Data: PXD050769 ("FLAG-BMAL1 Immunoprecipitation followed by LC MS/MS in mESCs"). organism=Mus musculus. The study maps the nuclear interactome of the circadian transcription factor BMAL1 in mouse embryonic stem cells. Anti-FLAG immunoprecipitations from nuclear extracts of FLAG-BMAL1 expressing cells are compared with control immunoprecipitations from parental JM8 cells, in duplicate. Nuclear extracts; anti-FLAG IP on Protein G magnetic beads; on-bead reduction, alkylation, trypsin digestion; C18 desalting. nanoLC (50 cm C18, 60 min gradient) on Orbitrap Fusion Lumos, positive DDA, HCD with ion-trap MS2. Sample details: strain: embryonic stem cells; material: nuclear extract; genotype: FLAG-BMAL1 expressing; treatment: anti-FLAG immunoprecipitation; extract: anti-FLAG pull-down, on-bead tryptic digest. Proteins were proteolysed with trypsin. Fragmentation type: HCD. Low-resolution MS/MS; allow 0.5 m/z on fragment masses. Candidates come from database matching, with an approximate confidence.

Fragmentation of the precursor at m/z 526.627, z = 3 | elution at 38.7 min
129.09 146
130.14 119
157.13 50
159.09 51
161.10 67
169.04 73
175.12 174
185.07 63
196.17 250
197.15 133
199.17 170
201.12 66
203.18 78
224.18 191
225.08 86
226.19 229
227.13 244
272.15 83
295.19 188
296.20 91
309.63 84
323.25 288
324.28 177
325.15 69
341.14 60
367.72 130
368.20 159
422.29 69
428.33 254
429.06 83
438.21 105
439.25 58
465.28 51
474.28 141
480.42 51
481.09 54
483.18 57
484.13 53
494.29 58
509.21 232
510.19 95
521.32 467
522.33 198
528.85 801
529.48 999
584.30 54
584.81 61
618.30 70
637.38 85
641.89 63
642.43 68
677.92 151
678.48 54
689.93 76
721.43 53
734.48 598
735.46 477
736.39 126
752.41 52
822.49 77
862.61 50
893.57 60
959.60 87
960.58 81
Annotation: 175.12 = y1 | 474.28 = y4 | 637.38 = y5 | 734.48 = y6 | 367.72 = y6²⁺ | 862.61 = y7 | 959.60 = y8 | 480.42 = y8²⁺ | 528.85 = y9²⁺ | 641.89 = y11²⁺ | 428.33 = y11³⁺ | 157.13 = y1-H2O
Proposed peptide: [-17.0265]-QIAPEPPKPYSLVR
ID confidence: 0.99
Mods: cyclisation to pyroglutamate on the N-terminus; Formula: C74H116N18O20; Calculated monoisotopic mass: 1576.8613 Da; Cleavages seen: 8 of 13; From protein: Serine/arginine repetitive matrix protein 2 (Srrm2, Q8BTI8); Position in protein: 162-175; Protein's organism: Mus musculus; Measured neutral mass: 1576.859 Da; Order taken from the database: Q1-A3, P4-E5, S11-V13